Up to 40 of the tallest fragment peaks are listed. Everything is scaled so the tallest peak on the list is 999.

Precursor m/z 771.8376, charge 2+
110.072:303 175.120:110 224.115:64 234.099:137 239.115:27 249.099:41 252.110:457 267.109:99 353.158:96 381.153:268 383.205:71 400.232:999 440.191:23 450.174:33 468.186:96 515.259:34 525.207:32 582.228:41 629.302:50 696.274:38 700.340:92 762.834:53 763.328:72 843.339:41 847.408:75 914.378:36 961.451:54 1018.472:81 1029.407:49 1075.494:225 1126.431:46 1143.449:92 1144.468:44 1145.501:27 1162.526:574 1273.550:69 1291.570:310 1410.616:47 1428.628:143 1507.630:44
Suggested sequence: GGHESGGNFANDPQR 99%
Molecular formula: C62H91N23O24; Calculated mass: 1541.6607 Da; Precursor error: -0.1 ppm; Matched intensity: 97%; From protein: Stress-induced bacterial acidophilic repeat motif protein (SRIMR7_27830, A0ABY3Z6N4); Measured neutral mass: 1541.661 Da; Order taken from the database: P13-Q14
Labelled peaks:
175.120 → y1 +R
400.232 → y3 +PQ
515.259 → y4 +D
629.302 → y5 +N
700.340 → y6 +A
847.408 → y7 +F
961.451 → y8 +N
1018.472 → y9 +G
1075.494 → y10 +G
1162.526 → y11 +S
1291.570 → y12 +E
1428.628 → y13 +H
252.110 → b3 +GGH
381.153 → b4 +E
468.186 → b5 +S
525.207 → b6 +G
582.228 → b7 +G
696.274 → b8 +N
843.339 → b9 +F
914.378 → b10 +A
1143.449 → b12 +ND
383.205 → y3-NH3
1145.501 → y11-NH3
1273.550 → y12-H2O
1410.616 → y13-H2O
234.099 → b3-H2O
450.174 → b5-H2O
1126.431 → b12-NH3
224.115 → a3
353.158 → a4
440.191 → a5
762.834 → precursor-H2O²⁺
763.328 → precursor-NH3²⁺
239.115 → internal HE-CO
249.099 → internal HE-H2O
267.109 → internal HE
110.072 → imm(H)

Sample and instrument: The specimen is from Streptomyces rimosus subsp. rimosus. Cleavage enzyme: trypsin. Spectra from Q Exactive HF. Fragment m/z values are singly charged equivalents where a charge could be assigned, and as recorded otherwise.